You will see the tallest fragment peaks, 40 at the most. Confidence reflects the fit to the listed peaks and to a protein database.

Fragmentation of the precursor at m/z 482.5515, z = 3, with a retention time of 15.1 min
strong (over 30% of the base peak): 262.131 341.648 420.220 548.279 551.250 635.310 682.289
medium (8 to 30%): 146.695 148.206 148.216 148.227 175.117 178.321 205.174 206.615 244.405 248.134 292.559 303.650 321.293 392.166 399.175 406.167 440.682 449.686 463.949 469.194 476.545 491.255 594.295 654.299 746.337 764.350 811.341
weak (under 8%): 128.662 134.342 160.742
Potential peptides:
* IRQEMESGAGSTR + an aluminium ion in place of three protons (+23.958 Da) (site open) - 0.90
Neutral mass: 1444.633 Da
Peak assignments:
175.117	y1
341.648	b5^2
406.167	b6^2
420.220	y4
440.682	b7-H2O^2
449.686	b7^2
469.194	b8-H2O^2
476.545	p-H2O^3
491.255	y5
548.279	y6
551.250	b4
635.310	y7
654.299	a5
682.289	b5
746.337	y8-H2O
764.350	y8
811.341	b6

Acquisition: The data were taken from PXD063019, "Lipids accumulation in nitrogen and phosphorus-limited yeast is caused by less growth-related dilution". Species listed for the study: Yarrowia lipolytica and Rhodotorula toruloides. Recorded for this sample: strain: IFO0880; material: cells; method: label-free data-dependent acquisition, Orbitrap Fusion Lumos. The proteins underwent trypsin digestion. Fragment ions were generated by HCD.